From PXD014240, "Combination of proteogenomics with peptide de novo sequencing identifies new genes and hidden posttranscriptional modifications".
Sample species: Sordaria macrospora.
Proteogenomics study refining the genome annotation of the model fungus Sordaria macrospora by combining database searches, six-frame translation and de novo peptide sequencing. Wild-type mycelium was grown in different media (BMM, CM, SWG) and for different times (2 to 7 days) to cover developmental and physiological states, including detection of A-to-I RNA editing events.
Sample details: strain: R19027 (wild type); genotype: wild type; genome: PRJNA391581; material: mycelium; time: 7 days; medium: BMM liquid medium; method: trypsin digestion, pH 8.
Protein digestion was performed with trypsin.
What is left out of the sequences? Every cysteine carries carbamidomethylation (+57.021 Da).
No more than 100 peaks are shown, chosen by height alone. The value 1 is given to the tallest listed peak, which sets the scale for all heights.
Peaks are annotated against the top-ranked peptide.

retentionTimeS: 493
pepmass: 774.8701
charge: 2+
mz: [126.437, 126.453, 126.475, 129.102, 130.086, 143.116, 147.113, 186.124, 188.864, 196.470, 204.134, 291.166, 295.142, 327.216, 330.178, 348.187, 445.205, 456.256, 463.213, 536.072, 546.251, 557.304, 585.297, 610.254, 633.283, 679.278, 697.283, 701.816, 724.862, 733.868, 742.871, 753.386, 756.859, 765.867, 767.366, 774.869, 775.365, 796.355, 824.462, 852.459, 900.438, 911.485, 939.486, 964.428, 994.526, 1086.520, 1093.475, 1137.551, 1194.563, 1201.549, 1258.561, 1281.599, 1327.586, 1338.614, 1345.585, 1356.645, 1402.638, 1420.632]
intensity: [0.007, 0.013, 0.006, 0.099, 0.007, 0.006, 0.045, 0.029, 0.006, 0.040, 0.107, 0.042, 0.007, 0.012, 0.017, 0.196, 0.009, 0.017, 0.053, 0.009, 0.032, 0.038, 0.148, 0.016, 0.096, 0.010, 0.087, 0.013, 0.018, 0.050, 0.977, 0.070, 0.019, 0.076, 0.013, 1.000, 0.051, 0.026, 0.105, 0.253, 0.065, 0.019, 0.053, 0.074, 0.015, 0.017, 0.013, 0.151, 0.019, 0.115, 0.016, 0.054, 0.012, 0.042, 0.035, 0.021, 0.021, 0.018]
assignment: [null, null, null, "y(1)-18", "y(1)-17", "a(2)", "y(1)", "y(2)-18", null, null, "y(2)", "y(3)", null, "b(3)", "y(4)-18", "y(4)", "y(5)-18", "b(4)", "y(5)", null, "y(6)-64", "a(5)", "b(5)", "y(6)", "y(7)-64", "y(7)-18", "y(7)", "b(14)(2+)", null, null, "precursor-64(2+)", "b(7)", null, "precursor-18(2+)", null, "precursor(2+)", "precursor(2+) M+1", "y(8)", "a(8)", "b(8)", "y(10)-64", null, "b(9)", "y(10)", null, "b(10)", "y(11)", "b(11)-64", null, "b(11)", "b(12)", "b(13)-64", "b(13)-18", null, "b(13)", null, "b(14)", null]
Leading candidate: LGREEPAVSM(+15.99)DGSGK
Conf.: confident, 99%
Alternative assignments: n/a
Formula: C62H105N19O25S; Calculated mass: 1547.7250 Da; Mass error: +0.4 ppm; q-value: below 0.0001; Observed mass: 1547.726 Da